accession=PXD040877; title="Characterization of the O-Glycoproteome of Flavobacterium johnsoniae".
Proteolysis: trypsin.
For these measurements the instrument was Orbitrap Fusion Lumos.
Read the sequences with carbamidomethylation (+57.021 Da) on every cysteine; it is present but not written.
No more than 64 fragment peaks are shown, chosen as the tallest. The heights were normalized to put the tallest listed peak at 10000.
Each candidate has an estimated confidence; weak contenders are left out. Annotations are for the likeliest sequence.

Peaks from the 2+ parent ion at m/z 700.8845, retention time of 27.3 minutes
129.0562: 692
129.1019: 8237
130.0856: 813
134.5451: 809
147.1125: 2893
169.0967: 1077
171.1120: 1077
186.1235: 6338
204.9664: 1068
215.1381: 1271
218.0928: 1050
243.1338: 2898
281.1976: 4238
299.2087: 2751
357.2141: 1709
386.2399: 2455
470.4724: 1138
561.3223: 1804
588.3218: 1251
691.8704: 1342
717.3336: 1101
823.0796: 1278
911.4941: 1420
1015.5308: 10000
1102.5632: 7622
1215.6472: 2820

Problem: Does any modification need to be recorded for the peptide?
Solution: The answer is no.

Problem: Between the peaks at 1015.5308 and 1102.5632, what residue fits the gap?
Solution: The gap amounts to 87.0324; the matching residue is serine (S) at residue mass 87.0320.

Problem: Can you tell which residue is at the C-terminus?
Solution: That is lysine (K).

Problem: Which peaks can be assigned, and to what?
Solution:
147.1125,y1
561.3223,y5
1015.5308,y9
1102.5632,y10
1215.6472,y11
186.1235,b2
299.2087,b3
386.2399,b4
129.1019,y1-H2O
130.0856,y1-NH3
169.0967,b2-NH3
281.1976,b3-H2O
215.1381,internal-LT
243.1338,internal-EI

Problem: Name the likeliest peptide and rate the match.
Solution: GKLSPDEIALTEK
Reliability: 99%

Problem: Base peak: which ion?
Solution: Ion: y9. m/z: 1015.5308. Corresponds to the last 9 residues (PDEIALTEK), charge 1+.

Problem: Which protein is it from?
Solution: YD repeat protein (Fjoh_0606, A5FMC0), residues 262 to 274.

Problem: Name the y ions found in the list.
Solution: y1, y5, y9, y10 and y11.

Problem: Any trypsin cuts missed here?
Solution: The enzyme failed to cut after K2, giving a count of 1.